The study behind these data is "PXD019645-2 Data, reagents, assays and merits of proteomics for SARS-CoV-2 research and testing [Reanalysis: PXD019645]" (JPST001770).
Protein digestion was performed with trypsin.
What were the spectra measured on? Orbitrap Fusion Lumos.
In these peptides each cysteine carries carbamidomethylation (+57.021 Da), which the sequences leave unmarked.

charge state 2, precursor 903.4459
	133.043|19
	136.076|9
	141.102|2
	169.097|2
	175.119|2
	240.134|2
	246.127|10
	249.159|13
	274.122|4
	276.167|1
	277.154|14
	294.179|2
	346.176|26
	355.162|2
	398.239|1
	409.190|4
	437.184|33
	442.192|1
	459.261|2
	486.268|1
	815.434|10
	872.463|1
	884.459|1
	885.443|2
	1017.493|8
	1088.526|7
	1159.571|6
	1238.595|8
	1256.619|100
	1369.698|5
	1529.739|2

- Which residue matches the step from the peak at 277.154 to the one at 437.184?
  The gap equals 160.030 and corresponds to cysteine (C) with carbamidomethylation, which has a residue mass of 160.031.

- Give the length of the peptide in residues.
  Residue count: 16.

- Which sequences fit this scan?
  1. YLCIPAADSPSQNLTR, 99%

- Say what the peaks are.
  133.043 is immonium C(cam), 136.076 is immonium Y, 141.102 is int PA-CO, 169.097 is int PA, 175.119 is y1, 240.134 is int PAA, 246.127 is int LC-CO, 249.159 is a2, 274.122 is int LC, 276.167 is y2, 277.154 is b2, 355.162 is int PAAD, 409.190 is a3, 437.184 is b3, 442.192 is int PAADS, 486.268 is y4-NH3, 815.434 is y7, 884.459 is y8-H2O, 885.443 is y8-NH3, 1017.493 is y9, 1159.571 is y11, 1256.619 is y12, 1369.698 is y13, 1529.739 is y14

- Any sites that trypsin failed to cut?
  No missed sites.